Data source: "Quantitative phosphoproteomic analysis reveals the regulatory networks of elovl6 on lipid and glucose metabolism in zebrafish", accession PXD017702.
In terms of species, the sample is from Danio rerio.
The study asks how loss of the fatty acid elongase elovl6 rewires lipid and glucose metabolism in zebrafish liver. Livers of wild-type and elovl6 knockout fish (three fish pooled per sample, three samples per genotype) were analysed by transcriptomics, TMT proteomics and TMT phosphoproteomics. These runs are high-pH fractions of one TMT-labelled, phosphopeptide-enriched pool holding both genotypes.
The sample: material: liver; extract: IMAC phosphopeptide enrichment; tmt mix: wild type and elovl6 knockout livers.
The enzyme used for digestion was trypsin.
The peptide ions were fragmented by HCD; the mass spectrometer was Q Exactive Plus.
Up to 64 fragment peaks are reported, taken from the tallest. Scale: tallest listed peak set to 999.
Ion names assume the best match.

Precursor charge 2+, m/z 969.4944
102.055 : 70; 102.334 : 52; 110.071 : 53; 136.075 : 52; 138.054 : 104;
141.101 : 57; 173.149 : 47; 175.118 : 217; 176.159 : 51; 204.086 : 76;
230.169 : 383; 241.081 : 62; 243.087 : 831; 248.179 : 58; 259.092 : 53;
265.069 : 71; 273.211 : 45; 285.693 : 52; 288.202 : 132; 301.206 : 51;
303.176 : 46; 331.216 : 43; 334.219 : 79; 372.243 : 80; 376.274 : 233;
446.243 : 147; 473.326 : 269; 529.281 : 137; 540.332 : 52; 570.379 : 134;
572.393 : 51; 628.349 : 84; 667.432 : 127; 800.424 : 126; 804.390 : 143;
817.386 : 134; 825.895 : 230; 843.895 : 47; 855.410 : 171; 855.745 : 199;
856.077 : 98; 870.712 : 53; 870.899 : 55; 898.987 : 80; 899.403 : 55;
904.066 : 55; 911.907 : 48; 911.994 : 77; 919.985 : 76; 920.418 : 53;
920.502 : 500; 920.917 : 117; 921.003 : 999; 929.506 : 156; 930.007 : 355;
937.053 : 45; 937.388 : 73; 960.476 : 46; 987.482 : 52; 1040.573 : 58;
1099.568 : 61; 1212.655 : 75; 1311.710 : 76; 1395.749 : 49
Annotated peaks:
* 175.118 = y1 +R
* 800.424 = y7
* 1099.568 = y10 +IAD
* 1212.655 = y11 +I
* 1311.710 = y12 +V
* 804.390 = y14 2+ +DT[Phospho]
* 331.216 = b1 +[TMT6plex]-T
* 446.243 = b2 +D
* 529.281 = b3-H3PO4
* 628.349 = b4-H3PO4
* 1040.573 = b8-H3PO4
* 920.502 = p-H3PO4 2+
* 960.476 = p-H2O 2+
* 230.169 = tag ion
* 921.003 = p-H3PO4 2+ iso1
Peptide matches:
  [TMT6plex]-TDT[Phospho]VIIADQTPTPTR (0.99)
Precursor mass error: +1.7 ppm; Source protein: Cyclic AMP-dependent transcription factor ATF-7 (atf7b, B3DIW4); Residues: 42-56